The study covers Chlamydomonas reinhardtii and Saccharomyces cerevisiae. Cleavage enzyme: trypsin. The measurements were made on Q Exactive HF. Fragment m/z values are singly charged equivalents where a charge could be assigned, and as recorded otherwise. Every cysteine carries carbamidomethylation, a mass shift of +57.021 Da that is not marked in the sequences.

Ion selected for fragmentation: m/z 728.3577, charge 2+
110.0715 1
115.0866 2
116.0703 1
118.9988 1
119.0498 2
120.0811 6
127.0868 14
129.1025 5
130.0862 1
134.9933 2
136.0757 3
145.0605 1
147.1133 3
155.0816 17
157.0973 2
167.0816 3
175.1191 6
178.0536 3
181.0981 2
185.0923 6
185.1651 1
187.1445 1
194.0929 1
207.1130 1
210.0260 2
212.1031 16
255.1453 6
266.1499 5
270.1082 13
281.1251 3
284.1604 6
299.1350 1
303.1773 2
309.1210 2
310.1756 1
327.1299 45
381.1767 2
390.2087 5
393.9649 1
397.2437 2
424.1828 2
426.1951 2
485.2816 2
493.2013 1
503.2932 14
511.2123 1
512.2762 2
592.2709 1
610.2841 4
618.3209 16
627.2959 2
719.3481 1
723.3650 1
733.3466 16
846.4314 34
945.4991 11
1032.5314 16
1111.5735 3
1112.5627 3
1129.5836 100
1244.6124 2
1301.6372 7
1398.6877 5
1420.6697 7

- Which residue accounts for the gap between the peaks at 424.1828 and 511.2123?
  The separation is 87.0295, consistent with serine (S) at residue mass 87.0320.

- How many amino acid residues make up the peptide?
  14 residues.

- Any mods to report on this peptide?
  No, none to report.

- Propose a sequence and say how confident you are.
  GPGDPSVLDDLSQR, probability 99%

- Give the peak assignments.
  - a2, 127.0868
- b2, 155.0816
- int. PS-CO, 157.0973
- int. PS-H2O, 167.0816
- y1, 175.1191
- int. PS, 185.0923
- b3-H2O, 194.0929
- b3, 212.1031
- int. PSV-H2O, 266.1499
- int. PGD, 270.1082
- int. PSV, 284.1604
- a4, 299.1350
- y2, 303.1773
- b4-H2O, 309.1210
- b4, 327.1299
- y3, 390.2087
- int. PSVL, 397.2437
- b5, 424.1828
- y4-H2O, 485.2816
- b6-H2O, 493.2013
- y4, 503.2932
- b6, 511.2123
- b7-H2O, 592.2709
- b7, 610.2841
- y5, 618.3209
- int. PSVLDD, 627.2959
- p-H2O++, 719.3481
- b8, 723.3650
- y6, 733.3466
- y7, 846.4314
- y8, 945.4991
- y9, 1032.5314
- y10-H2O, 1111.5735
- y10-NH3, 1112.5627
- y10, 1129.5836
- y11, 1244.6124
- y12, 1301.6372
- y13, 1398.6877

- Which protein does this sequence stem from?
  Multifunctional protein URA2 (URA2, P07259, Saccharomyces cerevisiae), residues 273 to 286.

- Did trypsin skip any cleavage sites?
  There are none.

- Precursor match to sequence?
  Since the calculated m/z is 728.3573, the error works out to +0.5 ppm.

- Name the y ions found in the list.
  y1, y2, y3, y4, y5, y6, y7, y8, y9, y10, y11, y12 and y13.